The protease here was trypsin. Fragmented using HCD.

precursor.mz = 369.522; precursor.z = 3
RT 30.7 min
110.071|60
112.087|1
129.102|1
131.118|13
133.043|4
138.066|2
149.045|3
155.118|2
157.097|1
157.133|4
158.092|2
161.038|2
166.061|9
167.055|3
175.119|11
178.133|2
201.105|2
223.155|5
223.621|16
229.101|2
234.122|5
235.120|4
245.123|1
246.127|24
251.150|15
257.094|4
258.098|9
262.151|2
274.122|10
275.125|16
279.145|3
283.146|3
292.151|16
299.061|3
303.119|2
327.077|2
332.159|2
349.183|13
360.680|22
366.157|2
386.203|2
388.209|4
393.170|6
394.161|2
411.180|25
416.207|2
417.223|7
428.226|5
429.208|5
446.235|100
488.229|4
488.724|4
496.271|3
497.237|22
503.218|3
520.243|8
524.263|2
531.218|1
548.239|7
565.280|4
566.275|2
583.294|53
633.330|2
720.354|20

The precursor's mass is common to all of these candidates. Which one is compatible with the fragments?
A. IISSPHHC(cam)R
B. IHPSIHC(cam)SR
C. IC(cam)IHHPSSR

Option C. Matched b and y ions by option: 2 for A, 4 for B and 13 for C.

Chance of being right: 99%
Assigned peaks:
175.119: y_1
262.151: y_2
349.183: y_3
446.235: y_4
223.621: y_4++
583.294: y_5
292.151: y_5++
720.354: y_6
360.680: y_6++
417.223: y_7++
497.237: y_8++
274.122: b_2
524.263: b_4
158.092: y_1-NH3
245.123: y_2-NH3
332.159: y_3-NH3
428.226: y_4-H2O
429.208: y_4-NH3
565.280: y_5-H2O
283.146: y_5-H2O++
488.229: y_8-H2O++
488.724: y_8-NH3++
246.127: a_2
496.271: a_4
223.155: internal IH-CO
235.120: internal HP
251.150: internal IH
275.125: internal HH
388.209: internal IHH
411.180: internal C(cam)IH
548.239: internal C(cam)IHH
110.071: immonium H
112.087: immonium R-NH3
133.043: immonium C(cam)